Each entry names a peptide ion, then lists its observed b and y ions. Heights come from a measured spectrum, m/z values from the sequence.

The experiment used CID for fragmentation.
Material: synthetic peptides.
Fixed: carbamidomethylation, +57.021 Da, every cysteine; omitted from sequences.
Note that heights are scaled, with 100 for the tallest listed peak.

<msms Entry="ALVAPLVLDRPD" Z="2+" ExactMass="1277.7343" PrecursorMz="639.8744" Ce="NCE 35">
<moz>185.128 231.098 284.197 355.234 387.199 414.235 452.287 462.761 498.280 502.226 524.829 547.814 565.371 573.356 604.356 615.310 664.439 714.378 777.523 827.462 892.550 924.515 995.552 1048.651 1094.620 1145.704</moz>
<height>3 14 20 25 8 1 2 24 21 20 6 15 10 2 1 22 16 13 15 2 7 100 25 38 10 1</height>
<ion>"b2" "y2" "b3" "b4" "y3" "y7^2" "b5" "y8^2" "y9^2" "y4" "b10^2" "y10^2" "b6" "b11^2" "y11^2" "y5" "b7" "y6" "b8" "y7" "b9" "y8" "y9" "b10" "y10" "b11"</ion>
</msms>

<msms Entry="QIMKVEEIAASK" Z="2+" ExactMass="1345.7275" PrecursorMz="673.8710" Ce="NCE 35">
<moz>234.145 242.150 305.182 365.202 373.190 374.198 376.219 486.265 487.779 489.303 501.285 521.784 553.300 557.302 600.354 609.842 618.346 729.396 747.388 846.457 858.439 971.523 974.552 1042.560 1105.592 1113.597 1200.629 1218.676</moz>
<height>23 16 18 3 18 5 31 28 26 34 11 7 57 17 41 34 50 12 85 100 14 9 39 7 85 10 13 8</height>
<ion>"y2" "b2" "y3" "b6^2" "b3" "y7^2" "y4" "b8^2" "y9^2" "y5" "b4" "b9^2" "y10^2" "b10^2" "b5" "y11^2" "y6" "b6" "y7" "y8" "b7" "b8" "y9" "b9" "y10" "b10" "b11" "y11"</ion>
</msms>

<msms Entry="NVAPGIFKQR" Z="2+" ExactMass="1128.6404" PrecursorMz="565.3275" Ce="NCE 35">
<moz>175.119 214.119 285.156 303.178 346.216 374.727 382.208 414.242 423.253 431.272 439.230 458.772 508.306 552.314 578.341 691.425 699.382 748.446 827.477 845.499 916.536 955.536 1015.605</moz>
<height>1 22 24 3 1 2 1 1 74 2 1 100 5 3 9 2 1 4 1 94 25 2 1</height>
<ion>"y1" "b2" "b3" "y2" "y5^2" "y6^2" "b4" "b8^2" "y7^2" "y3" "b5" "y8^2" "y9^2" "b6" "y4" "y5" "b7" "y6" "b8" "y7" "y8" "b9" "y9"</ion>
</msms>

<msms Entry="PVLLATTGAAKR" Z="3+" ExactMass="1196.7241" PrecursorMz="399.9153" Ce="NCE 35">
<moz>152.111 175.119 197.128 223.148 251.658 302.182 303.214 310.213 352.706 374.251 388.225 423.297 444.767 445.288 494.334 501.309 512.313 550.843 595.381 603.357 696.429 704.405 753.451 775.442 824.488 888.526 895.525</moz>
<height>1 4 20 1 4 8 3 8 7 6 35 3 28 28 2 100 3 29 1 4 1 2 1 3 1 1 1</height>
<ion>"y2^2" "y1" "b2" "y4^2" "y5^2" "y6^2" "y2" "b3" "y7^2" "y3" "y8^2" "b4" "y9^2" "y4" "b5" "y10^2" "b11^2" "y11^2" "b6" "y6" "b7" "y7" "b8" "y8" "b9" "y9" "b10"</ion>
</msms>

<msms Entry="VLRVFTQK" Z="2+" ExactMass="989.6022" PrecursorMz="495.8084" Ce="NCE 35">
<moz>147.113 213.160 262.147 275.171 308.202 311.682 358.726 369.261 376.219 389.732 422.756 446.274 468.329 523.287 615.398 622.356 716.445 778.457 844.504 891.541</moz>
<height>8 7 1 6 1 1 11 18 17 4 4 10 15 8 51 13 48 12 100 3</height>
<ion>"y1" "b2" "y4^2" "y2" "b5^2" "y5^2" "b6^2" "b3" "y3" "y6^2" "b7^2" "y7^2" "b4" "y4" "b5" "y5" "b6" "y6" "b7" "y7"</ion>
</msms>